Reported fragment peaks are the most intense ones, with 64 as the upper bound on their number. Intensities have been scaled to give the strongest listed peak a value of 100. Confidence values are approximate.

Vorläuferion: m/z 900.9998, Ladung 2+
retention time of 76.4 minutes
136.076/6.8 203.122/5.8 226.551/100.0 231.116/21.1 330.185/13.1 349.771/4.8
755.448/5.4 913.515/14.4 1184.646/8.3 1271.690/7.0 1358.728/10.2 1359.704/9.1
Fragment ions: 203.122 -> a2, 231.116 -> b2, 330.185 -> b3, 755.448 -> y6, 913.515 -> y8, 1271.690 -> b13, 1358.728 -> y13
Best candidate: MVVLSSGTLGTPQILER 0.45; alternatively MVVISSGTLGTPQILER 0.45

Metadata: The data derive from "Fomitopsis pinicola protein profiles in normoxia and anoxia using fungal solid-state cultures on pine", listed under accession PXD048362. In terms of species, the sample is from Fomitopsis pinicola. Protein cleavage by trypsin. MS/MS acquired on Orbitrap Exploris 480.